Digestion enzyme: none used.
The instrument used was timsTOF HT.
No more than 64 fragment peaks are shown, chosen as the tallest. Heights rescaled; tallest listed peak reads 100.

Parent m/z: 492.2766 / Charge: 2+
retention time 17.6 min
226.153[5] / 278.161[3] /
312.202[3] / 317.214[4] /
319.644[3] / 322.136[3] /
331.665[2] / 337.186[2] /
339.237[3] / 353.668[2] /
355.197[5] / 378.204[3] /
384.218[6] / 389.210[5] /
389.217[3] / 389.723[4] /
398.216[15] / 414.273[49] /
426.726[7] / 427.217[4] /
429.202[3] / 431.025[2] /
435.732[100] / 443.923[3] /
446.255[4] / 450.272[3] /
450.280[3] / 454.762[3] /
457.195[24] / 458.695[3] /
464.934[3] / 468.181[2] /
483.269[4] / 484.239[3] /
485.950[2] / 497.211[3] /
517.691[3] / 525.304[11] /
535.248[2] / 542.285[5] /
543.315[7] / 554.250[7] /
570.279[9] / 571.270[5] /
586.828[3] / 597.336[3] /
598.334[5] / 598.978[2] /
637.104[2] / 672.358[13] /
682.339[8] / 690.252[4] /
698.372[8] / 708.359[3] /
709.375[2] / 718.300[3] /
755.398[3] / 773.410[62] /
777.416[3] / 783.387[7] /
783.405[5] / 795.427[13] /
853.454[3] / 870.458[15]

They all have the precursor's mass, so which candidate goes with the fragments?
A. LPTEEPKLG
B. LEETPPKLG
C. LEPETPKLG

A, LPTEEPKLG.

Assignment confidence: firm, 99%
Identified fragments: [(337.186, "int EPK-H2O"), (355.197, "int EPK"), (378.204, "y7-H2O^2"), (389.210, "b7-H2O^2"), (398.216, "b7^2"), (414.273, "y4"), (426.726, "y8-H2O^2"), (427.217, "y8-NH3^2"), (435.732, "y8^2"), (454.762, "b8^2"), (457.195, "int PTEE"), (483.269, "precursor-H2O^2"), (484.239, "int EEPK"), (525.304, "y5-H2O"), (542.285, "a5"), (543.315, "y5"), (554.250, "int PTEEP"), (570.279, "b5"), (672.358, "y6"), (682.339, "int PTEEPK"), (755.398, "y7-H2O"), (773.410, "y7"), (777.416, "b7-H2O"), (795.427, "b7"), (870.458, "y8")]